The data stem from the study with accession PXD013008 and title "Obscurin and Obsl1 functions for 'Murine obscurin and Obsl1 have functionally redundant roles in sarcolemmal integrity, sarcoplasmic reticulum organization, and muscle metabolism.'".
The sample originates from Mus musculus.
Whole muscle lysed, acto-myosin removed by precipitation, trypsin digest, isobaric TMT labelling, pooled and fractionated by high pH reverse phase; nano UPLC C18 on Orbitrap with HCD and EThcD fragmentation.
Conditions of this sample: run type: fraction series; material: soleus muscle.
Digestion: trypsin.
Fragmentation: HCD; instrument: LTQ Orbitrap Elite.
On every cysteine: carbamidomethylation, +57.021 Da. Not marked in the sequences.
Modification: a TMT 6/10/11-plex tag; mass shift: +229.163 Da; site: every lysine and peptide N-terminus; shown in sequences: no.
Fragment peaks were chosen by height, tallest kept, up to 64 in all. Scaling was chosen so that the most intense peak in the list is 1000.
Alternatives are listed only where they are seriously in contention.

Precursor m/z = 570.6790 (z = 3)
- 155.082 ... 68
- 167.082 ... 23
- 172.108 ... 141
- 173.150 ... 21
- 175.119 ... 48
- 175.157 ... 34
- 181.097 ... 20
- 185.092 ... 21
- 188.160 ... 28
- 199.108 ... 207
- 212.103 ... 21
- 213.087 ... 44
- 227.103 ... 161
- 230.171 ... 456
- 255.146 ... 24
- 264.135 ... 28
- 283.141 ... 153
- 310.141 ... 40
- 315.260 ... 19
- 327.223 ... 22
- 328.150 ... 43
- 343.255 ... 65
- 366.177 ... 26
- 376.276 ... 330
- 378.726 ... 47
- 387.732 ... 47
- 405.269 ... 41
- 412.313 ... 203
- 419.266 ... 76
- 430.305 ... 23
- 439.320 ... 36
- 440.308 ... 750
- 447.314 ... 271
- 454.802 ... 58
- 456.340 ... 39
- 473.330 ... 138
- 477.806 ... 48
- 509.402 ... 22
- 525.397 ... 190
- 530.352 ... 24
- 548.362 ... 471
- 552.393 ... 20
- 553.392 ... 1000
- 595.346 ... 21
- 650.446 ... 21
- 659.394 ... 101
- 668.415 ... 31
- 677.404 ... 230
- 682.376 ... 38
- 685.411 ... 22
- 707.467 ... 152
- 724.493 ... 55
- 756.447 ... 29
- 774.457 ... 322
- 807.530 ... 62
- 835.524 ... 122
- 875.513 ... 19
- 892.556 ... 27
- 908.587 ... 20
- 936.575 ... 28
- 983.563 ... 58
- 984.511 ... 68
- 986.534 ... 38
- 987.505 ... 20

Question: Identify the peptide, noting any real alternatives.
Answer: {"PLLPGQTPETAK": 0.99}

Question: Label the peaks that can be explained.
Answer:
m/z 155.08: internal PG
m/z 181.10: internal TP-H2O
m/z 199.11: internal TP
m/z 227.10: internal PE
m/z 230.17: intact tag
m/z 283.14: internal PGQ
m/z 310.14: internal TPE-H2O
m/z 327.22: b1+
m/z 328.15: internal TPE
m/z 376.28: y1+
m/z 378.73: y5-H2O++
m/z 387.73: y5++
m/z 412.31: a2+
m/z 440.31: b2+
m/z 447.31: y2+
m/z 525.40: a3+
m/z 530.35: y3-H2O+
m/z 548.36: y3+
m/z 553.39: b3+
m/z 650.45: b4+
m/z 659.39: y4-H2O+
m/z 677.40: y4+
m/z 707.47: b5+
m/z 756.45: y5-H2O+
m/z 774.46: y5+
m/z 807.53: a6+
m/z 835.52: b6+
m/z 875.51: y6+
m/z 936.58: b7+
m/z 986.53: y7-NH3+

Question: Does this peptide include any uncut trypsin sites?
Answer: Count: 0.

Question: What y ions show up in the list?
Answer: y1, y2, y3, y4, y5 and y6.

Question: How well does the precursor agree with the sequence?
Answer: The deviation from the calculated m/z of 570.6782 is +1.3 ppm.

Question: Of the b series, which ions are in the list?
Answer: b1, b2, b3, b4, b5, b6 and b7.